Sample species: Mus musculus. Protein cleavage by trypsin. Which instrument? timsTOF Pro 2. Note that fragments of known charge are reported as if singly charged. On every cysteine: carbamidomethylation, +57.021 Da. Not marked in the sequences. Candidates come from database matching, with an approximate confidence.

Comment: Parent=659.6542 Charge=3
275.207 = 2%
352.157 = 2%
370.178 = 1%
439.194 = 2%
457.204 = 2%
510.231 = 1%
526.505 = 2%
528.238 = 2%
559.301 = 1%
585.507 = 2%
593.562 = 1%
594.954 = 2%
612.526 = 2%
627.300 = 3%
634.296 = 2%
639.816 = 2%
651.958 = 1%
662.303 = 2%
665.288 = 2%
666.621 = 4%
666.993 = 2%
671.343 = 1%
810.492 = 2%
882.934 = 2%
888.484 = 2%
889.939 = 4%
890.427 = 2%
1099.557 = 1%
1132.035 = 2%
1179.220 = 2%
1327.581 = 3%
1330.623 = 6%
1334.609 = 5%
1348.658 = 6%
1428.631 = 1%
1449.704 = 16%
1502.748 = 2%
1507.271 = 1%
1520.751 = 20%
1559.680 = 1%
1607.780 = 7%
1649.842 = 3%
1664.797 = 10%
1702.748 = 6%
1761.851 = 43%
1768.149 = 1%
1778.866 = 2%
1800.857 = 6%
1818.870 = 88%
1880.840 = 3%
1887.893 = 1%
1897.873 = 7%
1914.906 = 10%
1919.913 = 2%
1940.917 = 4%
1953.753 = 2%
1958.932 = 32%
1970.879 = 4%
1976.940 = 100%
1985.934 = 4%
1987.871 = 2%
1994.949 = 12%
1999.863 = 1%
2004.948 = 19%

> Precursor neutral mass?
The expression (m/z − 1.00728) × 3 evaluates to 1975.941 Da.

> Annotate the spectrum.
275.207	y2
888.484	y8
559.301	y11++
1348.658	y13
1449.704	y14
1520.751	y15
1607.780	y16
1664.797	y17
1761.851	y18
1818.870	y19
1919.913	y20
370.178	b5
457.204	b6
528.238	b7
1702.748	b19
1502.748	y15-H2O
1800.857	y19-H2O
352.157	b5-H2O
439.194	b6-H2O
510.231	b7-H2O
1976.940	p

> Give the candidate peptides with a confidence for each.
  GTGPGSATACGTASSARPDKK: 0.99